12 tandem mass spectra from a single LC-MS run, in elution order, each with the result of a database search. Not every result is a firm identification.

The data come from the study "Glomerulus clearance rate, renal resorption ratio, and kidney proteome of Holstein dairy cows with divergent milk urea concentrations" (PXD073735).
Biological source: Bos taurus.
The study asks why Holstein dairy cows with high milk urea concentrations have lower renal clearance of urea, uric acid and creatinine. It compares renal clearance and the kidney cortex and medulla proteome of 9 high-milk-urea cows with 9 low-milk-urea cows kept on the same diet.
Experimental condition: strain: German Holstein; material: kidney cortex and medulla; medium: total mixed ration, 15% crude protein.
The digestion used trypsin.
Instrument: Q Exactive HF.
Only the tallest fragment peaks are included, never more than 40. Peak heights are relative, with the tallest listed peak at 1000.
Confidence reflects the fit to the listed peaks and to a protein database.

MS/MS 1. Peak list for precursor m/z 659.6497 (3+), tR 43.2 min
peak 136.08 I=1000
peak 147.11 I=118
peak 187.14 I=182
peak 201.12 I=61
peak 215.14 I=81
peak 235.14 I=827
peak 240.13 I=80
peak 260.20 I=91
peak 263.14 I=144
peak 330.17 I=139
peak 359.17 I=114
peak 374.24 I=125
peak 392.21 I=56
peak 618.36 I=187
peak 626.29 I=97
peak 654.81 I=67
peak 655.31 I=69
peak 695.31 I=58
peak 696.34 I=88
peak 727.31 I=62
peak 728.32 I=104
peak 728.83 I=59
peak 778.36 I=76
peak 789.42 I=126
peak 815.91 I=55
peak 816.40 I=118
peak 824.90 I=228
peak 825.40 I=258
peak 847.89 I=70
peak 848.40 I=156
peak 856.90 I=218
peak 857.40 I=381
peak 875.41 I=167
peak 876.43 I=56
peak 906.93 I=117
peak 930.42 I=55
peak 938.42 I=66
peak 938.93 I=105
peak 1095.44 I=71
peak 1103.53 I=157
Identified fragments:
y1 +K: 147.11
y2 +L: 260.20
y3 +N: 374.24
y5 +PF: 618.36
y7 +GN: 789.42
y11++: 654.81
y12++ +M(+15.99): 728.32
y15++ +GTV: 856.90
y16++ +Y: 938.42
b2 +VY: 263.14
y12-CH4SO++: 696.34
y15-CH4SO++: 824.90
y15-H2O++: 847.89
y15-NH3++: 848.40
a2: 235.14
int. TV: 201.12
int. NPF: 359.17
Imm-Y: 136.08
y11++ isotope: 655.31
y15-CH4SO++ isotope: 825.40
y15++ isotope: 857.40
y16++ isotope: 938.93
ID: VYGTVM(+15.99)HMNHGNPFNLK selected as M+2
Reliability: probable
Could also be: VYGTVMHM(+15.99)NHGNPFNLK selected as M+2, outside chance
The doubt is over which residue is modified.
Explained intensity: 73%; Neutral mass: 1975.927 Da (M+2 peak)

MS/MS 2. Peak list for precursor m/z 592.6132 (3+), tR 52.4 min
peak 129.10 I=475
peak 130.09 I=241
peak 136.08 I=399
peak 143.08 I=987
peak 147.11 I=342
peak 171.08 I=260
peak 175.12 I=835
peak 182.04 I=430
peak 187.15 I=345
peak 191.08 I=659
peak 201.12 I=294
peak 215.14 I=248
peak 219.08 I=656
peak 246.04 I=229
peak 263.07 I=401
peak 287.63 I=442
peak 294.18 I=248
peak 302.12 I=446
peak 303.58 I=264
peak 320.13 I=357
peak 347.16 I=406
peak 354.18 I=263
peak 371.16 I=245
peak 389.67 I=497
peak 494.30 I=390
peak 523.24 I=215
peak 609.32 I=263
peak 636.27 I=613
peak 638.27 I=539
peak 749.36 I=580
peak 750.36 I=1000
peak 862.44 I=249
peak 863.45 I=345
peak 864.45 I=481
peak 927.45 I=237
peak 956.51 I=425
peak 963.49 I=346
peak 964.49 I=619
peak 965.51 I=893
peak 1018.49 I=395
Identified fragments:
y1 +K: 147.11
y2 +F: 294.18
y4 +SL: 494.30
y5 +N(+0.98): 609.32
y8 +GNF: 927.45
b5++: 287.63
b7++ +FG: 389.67
y1-H2O: 129.10
y1-NH3: 130.09
b3-H2O: 371.16
ID: HNHQGFGAGNFN(+0.98)SLFK
Reliability: probable
Explained intensity: 19%; Protein match: 4-hydroxyphenylpyruvate dioxygenase (HPD, Q5EA20); Neutral mass: 1774.818 Da

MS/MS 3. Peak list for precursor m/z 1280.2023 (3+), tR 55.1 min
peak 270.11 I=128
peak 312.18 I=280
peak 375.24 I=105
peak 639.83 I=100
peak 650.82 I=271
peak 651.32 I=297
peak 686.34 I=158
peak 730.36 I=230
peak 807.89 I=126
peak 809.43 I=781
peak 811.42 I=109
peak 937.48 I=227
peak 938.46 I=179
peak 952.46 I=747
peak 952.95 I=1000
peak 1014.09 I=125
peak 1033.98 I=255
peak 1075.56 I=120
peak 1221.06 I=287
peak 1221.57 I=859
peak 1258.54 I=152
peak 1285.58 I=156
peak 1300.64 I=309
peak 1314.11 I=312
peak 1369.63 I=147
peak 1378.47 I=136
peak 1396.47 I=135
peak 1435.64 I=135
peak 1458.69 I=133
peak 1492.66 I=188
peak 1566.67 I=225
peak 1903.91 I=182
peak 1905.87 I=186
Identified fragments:
y2 +HR: 312.18
y7: 809.43
y8 +Q: 937.48
y11 +PEH: 1300.64
y11++: 650.82
y12++ +A: 686.34
y13 +S: 1458.69
y17: 1903.91
y17++: 952.46
y18++ +Y: 1033.98
y21++ +PN(+0.98)Y: 1221.57
y23++ +GA: 1285.58
y24++ +G: 1314.11
y27++ +DNQ: 1492.66
b3 +DGP: 270.11
y25-NH3++: 1369.63
b13-NH3: 1378.47
y11++ isotope: 651.32
y17++ isotope: 952.95
ID: DGPM(+15.99)C(+71.04)MMDNQGGAPN(+0.98)YYPNSFSAPEHQPSALEHR selected as M+2
Reliability: favoured
Could also be: DGPM(+15.99)C(+71.04)MMDN(+0.98)QGGAPNYYPNSFSAPEHQPSALEHR selected as M+2, outside chance
Protein match: Catalase (CAT, P00432); Neutral mass: 3837.585 Da (M+2 peak)

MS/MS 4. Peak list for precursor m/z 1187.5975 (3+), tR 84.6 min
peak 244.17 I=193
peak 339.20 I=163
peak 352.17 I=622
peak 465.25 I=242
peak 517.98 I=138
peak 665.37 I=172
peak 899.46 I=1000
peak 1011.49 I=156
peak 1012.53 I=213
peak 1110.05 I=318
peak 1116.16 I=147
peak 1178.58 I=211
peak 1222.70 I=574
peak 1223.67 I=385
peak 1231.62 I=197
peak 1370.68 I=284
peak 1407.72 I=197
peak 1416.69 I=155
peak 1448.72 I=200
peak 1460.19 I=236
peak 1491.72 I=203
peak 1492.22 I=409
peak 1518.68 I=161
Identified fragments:
y8: 899.46
y9 +L: 1012.53
y11 +PL: 1222.70
y20++: 1110.05
y27++: 1491.72
b3 +GFF: 352.17
b4 +L: 465.25
b6 +LS: 665.37
b25-H2O++: 1370.68
y27++ isotope: 1492.22
ID: GFFLLSGVYDLEPIM(+15.99)HTSENAPLLPALEDAQR selected as M+1
Reliability: uncertain
Could also be: GFFLLSGVYDLEPIM(+15.99)HTSEN(+0.98)APLLPALEDAQR, outside chance
The 1 Da shift has two readings: isotope or deamidation.
Protein match: Kynurenine formamidase (AFMID, E1BLL5); Neutral mass: 3559.771 Da (M+1 peak)

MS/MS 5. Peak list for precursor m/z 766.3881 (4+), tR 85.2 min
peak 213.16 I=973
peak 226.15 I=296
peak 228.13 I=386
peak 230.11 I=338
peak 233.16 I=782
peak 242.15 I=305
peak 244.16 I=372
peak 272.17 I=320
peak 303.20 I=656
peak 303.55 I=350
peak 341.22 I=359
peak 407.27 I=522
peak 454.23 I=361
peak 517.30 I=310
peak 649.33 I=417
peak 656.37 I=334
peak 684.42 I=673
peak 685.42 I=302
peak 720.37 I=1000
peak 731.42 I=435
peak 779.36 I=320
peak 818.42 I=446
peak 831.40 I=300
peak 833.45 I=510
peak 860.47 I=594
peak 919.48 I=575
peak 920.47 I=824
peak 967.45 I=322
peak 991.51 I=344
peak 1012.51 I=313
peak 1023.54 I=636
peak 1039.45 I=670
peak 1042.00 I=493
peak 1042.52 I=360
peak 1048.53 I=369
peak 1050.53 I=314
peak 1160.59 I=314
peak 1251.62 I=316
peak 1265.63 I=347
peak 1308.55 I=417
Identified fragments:
y5: 649.33
y6 +A: 720.37
y7 +L: 833.45
y8 +S: 920.47
y9 +A: 991.51
y10 +G: 1048.53
b2 +VL: 213.16
y6-CH4SO: 656.37
ID: VLLFGDSITQFSFQQGGWGASLADM(+15.99)LVR selected as M+3
Reliability: favoured
Neutral mass: 3061.523 Da (M+3 peak)

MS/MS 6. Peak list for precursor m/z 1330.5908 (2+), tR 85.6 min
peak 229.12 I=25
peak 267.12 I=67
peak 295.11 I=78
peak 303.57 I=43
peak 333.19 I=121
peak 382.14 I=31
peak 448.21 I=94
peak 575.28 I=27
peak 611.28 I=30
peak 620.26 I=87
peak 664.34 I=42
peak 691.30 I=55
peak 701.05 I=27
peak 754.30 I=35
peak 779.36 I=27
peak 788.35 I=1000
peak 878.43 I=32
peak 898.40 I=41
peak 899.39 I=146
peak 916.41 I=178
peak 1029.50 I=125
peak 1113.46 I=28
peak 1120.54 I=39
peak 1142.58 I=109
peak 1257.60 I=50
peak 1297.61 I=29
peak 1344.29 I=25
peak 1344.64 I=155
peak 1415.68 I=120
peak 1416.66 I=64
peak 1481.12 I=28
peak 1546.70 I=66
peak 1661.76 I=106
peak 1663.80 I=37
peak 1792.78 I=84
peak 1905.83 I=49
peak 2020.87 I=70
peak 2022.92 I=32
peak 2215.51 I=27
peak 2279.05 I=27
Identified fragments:
y3 +SAR: 333.19
y4 +D: 448.21
y6 +GD: 620.26
y7 +A: 691.30
y8 +P: 788.35
y9 +Q: 916.41
y10 +L: 1029.50
y11 +L: 1142.58
y12 +D: 1257.60
y13 +S: 1344.64
y14 +A: 1415.68
y15 +M: 1546.70
y16 +D: 1661.76
y17 +M: 1792.78
y19 +DL: 2020.87
b2 +M(+15.99)F: 295.11
b3 +S: 382.14
b7: 754.30
b10 +LMD: 1113.46
y9-H2O: 898.40
y9-NH3: 899.39
b6-CH4SO: 575.28
a2: 267.12
int. ID: 229.12
ID: M(+15.99)FSSGIDLMDMASDLLQPAGDDSAR selected as M+1
Reliability: secure
Explained intensity: 84%; Protein match: Delta(3,5)-Delta(2,4)-dienoyl-CoA isomerase, mitochondrial (ECH1, Q3T172); Neutral mass: 2659.167 Da (M+1 peak)

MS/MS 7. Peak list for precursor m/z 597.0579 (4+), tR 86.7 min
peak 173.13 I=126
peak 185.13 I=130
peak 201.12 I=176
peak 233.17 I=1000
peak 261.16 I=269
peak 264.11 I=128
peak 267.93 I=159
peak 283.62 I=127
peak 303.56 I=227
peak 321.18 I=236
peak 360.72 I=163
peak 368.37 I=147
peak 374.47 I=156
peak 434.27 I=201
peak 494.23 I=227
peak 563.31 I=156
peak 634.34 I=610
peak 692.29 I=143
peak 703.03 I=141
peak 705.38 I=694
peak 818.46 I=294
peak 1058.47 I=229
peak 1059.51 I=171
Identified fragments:
y3 +SSK: 321.18
y4 +I: 434.27
y5 +E: 563.31
y6 +A: 634.34
y7 +A: 705.38
y8 +L: 818.46
b2 +LF: 261.16
a2: 233.17
int. IS-CO: 173.13
int. LA: 185.13
int. IS: 201.12
ID: LFPDKESMLDAAFTLAAEISSK selected as M+1
Reliability: probable
Explained intensity: 66%; Neutral mass: 2384.202 Da (M+1 peak)

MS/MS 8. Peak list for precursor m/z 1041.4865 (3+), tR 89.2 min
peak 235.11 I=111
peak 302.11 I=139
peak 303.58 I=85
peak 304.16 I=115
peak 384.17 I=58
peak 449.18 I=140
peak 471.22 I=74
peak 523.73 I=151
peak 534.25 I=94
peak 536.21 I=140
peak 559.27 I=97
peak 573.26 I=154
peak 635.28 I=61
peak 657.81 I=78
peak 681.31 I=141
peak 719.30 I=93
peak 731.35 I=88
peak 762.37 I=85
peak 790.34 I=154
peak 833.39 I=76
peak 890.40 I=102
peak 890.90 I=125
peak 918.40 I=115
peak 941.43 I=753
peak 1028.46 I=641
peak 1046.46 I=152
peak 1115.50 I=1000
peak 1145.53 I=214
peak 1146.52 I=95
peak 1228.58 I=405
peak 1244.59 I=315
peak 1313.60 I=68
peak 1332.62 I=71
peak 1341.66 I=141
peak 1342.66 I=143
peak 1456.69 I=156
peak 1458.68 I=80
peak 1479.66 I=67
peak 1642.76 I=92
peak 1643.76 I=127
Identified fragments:
y2 +ER: 304.16
y4 +TE: 534.25
y5 +F: 681.31
y7 +PY: 941.43
y7++: 471.22
y8 +S: 1028.46
y9 +S: 1115.50
y10 +L: 1228.58
y11 +L: 1341.66
y12 +D: 1456.69
y13 +W: 1642.76
b3 +M(+15.99)HV: 384.17
b6 +GMF: 719.30
b7 +A: 790.34
b8 +Q: 918.40
b9 +Q: 1046.46
b9++: 523.73
b10 +V: 1145.53
b10++: 573.26
b11 +V: 1244.59
b15++: 890.40
b12-H2O: 1313.60
b12-NH3++: 657.81
int. SF: 235.11
int. WD: 302.11
int. FWD: 449.18
int. SFWD: 536.21
b15++ isotope: 890.90
y11 isotope: 1342.66
y13 isotope: 1643.76
ID: M(+15.99)HVGMFAQQVVSFWDLLSSPYFTEER selected as M+2
Reliability: probable
Could also be: MHVGM(+15.99)FAQQVVSFWDLLSSPYFTEER selected as M+2, outside chance
The doubt is over which residue is modified.
Explained intensity: 88%; Protein match: Epiplakin 1 (EPPK1, A0A3Q1LMV9); Neutral mass: 3121.438 Da (M+2 peak)

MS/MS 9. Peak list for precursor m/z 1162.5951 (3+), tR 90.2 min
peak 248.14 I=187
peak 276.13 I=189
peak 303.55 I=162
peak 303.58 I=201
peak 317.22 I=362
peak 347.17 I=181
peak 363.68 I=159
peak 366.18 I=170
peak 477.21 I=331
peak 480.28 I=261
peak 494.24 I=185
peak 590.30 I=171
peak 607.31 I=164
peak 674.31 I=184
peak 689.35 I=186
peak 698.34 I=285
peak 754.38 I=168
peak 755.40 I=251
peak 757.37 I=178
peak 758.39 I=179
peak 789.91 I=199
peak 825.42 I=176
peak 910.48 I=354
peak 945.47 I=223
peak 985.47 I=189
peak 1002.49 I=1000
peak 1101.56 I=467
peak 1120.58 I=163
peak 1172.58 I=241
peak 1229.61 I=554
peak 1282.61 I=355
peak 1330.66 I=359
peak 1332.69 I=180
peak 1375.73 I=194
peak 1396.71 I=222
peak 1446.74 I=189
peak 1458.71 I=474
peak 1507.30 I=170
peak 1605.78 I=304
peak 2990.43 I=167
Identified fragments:
y3 +LGK: 317.22
y4 +Y: 480.28
y8: 945.47
y9 +G: 1002.49
y10 +V: 1101.56
y11 +A: 1172.58
y12 +G: 1229.61
y13 +T: 1330.66
y15 +GA: 1458.71
y16 +M(+15.99): 1605.78
b2 +QF: 276.13
b3 +A: 347.17
b4 +F: 494.24
b5 +L: 607.31
b6 +F: 754.38
b8 +GV: 910.48
b11 +DEQ: 1282.61
y9-NH3: 985.47
b4-NH3: 477.21
b5-NH3: 590.30
a2: 248.14
int. FAF: 366.18
ID: QFAFLFGVDEQLLSALVM(+15.99)GATGAVGSTYNYLGK selected as M+2
Reliability: secure
Explained intensity: 67%; Protein match: N-acetylneuraminate lyase (NPL, Q29RY9); Neutral mass: 3484.763 Da (M+2 peak)

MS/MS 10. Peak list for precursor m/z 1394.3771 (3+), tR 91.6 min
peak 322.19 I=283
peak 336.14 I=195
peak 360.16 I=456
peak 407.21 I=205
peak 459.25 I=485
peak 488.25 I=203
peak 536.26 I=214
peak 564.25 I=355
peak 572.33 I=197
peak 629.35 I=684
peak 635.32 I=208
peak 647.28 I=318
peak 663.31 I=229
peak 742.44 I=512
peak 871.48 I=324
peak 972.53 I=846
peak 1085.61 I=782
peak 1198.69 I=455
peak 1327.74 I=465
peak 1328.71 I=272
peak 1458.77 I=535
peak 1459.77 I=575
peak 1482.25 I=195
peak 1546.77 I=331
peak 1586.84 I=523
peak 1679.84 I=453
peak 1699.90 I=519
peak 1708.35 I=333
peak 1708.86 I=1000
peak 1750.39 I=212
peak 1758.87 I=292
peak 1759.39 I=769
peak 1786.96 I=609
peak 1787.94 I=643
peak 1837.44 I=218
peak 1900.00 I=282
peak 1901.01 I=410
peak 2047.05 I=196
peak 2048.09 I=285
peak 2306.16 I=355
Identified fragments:
y2 +FR: 322.19
y3 +H: 459.25
y4 +L: 572.33
y5 +G: 629.35
y6 +L: 742.44
y7 +E: 871.48
y8 +T: 972.53
y9 +L: 1085.61
y10 +I: 1198.69
y11 +E: 1327.74
y12 +M: 1458.77
y15 +SLQ(+0.98): 1787.94
y16 +L: 1901.01
y17 +F: 2048.09
y19 +EE: 2306.16
y25++: 1482.25
y26++ +E: 1546.77
y30++: 1708.86
y31++ +T: 1759.39
y33++ +GV: 1837.44
b3 +VEM: 360.16
b5 +FG: 564.25
b6 +V: 663.31
y31-H2O++: 1750.39
a5: 536.26
a6: 635.32
int. MFG: 336.14
y12 isotope: 1459.77
ID: VEMFGVTGPGLEQSSELLEEFLSLQ(+0.98)MEILTELGLHFR selected as M+1
Reliability: favoured
Could also be: VEMFGVTGPGLEQ(+0.98)SSELLEEFLSLQMEILTELGLHFR selected as M+1, outside chance
Protein match: Serine--tRNA ligase, mitochondrial (SARS2, Q9N0F3); Neutral mass: 4180.109 Da (M+1 peak)

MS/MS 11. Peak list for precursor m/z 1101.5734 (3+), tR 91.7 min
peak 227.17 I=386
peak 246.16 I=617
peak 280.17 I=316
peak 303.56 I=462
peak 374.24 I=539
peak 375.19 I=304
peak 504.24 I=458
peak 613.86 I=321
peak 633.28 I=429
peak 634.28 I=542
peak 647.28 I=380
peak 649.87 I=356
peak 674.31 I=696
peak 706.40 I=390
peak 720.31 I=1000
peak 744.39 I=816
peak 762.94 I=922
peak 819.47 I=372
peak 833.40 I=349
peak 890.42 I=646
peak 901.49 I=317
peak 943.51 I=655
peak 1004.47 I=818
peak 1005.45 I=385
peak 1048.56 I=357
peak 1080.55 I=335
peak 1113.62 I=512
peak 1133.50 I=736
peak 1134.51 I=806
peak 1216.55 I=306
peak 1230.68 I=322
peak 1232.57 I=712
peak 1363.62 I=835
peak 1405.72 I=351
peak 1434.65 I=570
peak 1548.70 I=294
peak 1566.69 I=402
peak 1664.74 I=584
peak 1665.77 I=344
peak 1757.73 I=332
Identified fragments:
y2 +AR: 246.16
y3 +E: 375.19
y4 +E: 504.24
y5 +E: 633.28
y6 +S: 720.31
y7 +L: 833.40
y8 +G: 890.42
y9 +N: 1004.47
y10 +E: 1133.50
y11 +V: 1232.57
y12 +M: 1363.62
y13 +A: 1434.65
y15 +VM: 1664.74
b2 +IL: 227.17
b3 +F: 374.24
b10: 943.51
b12 +LG: 1113.62
y10 isotope: 1134.51
ID: ILFLGAGEAALGIANLIVMAMVENGLSEEEAR selected as M+1
Reliability: secure
Explained intensity: 54%; Protein match: Malic enzyme (ME2, A0A3Q1MWG7); Neutral mass: 3301.698 Da (M+1 peak)

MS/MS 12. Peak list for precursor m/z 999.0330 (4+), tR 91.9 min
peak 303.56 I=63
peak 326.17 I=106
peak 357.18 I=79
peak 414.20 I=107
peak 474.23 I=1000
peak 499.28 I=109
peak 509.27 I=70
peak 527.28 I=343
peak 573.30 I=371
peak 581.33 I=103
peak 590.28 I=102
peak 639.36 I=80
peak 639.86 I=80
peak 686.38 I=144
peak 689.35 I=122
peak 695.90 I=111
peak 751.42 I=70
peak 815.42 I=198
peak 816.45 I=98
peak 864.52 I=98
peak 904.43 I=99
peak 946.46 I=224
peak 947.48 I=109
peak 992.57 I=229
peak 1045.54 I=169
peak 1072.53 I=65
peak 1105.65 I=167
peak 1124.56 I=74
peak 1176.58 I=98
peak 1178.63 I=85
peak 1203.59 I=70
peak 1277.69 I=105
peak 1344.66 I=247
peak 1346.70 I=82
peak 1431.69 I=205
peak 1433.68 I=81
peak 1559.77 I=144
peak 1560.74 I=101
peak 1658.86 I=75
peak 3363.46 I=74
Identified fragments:
y4: 474.23
y5 +V: 573.30
y6 +L: 686.38
y7 +E: 815.42
y8 +M: 946.46
y9 +V: 1045.54
y10 +M: 1176.58
y12 +PA: 1344.66
y13 +S: 1431.69
b4: 357.18
b5 +G: 414.20
b6 +I: 527.28
b12: 1178.63
b13 +V: 1277.69
b6-H2O: 509.27
a6: 499.28
int. PLD: 326.17
int. PQLLE: 581.33
int. PLDTY: 590.28
int. PLDTYV: 689.35
ID: ADGLGIPQLLEAVLQLLPLDTYVQSPAMVMELVPSDR selected as M+1
Reliability: probable
Explained intensity: 67%; Protein match: Fucose mutarotase (FUOM, Q0P563); Neutral mass: 3992.103 Da (M+1 peak)